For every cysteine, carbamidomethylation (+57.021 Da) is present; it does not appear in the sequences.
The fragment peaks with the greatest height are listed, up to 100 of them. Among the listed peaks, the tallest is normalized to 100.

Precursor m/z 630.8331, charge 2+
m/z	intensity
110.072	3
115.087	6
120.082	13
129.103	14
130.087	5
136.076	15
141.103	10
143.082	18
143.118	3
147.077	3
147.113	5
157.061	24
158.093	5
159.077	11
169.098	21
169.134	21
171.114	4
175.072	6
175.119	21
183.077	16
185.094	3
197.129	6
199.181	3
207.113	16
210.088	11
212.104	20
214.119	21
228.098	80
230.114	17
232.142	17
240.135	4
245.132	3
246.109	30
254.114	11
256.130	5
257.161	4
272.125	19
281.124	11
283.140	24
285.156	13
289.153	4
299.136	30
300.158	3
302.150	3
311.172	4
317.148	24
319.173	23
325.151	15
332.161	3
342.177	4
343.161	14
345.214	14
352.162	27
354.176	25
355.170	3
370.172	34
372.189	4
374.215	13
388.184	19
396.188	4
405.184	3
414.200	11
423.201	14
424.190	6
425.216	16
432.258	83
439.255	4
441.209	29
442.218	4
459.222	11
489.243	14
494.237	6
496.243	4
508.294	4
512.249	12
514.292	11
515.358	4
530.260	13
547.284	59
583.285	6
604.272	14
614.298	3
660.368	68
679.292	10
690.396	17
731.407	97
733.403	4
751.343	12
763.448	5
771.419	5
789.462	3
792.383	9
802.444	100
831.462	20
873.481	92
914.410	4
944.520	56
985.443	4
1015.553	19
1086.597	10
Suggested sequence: SSAAAAAALDLSGR (very high)
PTMs: none | Chemical formula: C51H89N17O20 | Protein match: Protein phosphatase 1 regulatory subunit 15A (PPP1R15A, O75807) | Protein positions: 659-672
Assigned peaks: internal AA-CO 115.087; internal AA 143.082; a2 147.077; b2-H2O 157.061; y1-NH3 158.093; internal SA 159.077; b2 175.072; y1 175.119; internal SAA-H2O 212.104; internal AAA 214.119; b3-H2O 228.098; internal SAA 230.114; y2 232.142; b3 246.109; internal AAAA 285.156; a4 289.153; b4-H2O 299.136; internal ALD 300.158; y3-NH3 302.150; b4 317.148; y3 319.173; b5-H2O 370.172; b5 388.184; y4 432.258; b6-H2O 441.209; b6 459.222; b7-H2O 512.249; b7 530.260; y5 547.284; b8-H2O 583.285; y6 660.368; y7 731.407; y8 802.444; y9 873.481; y10 944.520; y11 1015.553; y12 1086.597

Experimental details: organism=Homo sapiens. The proteins were cleaved with trypsin. Fragmentation type: HCD.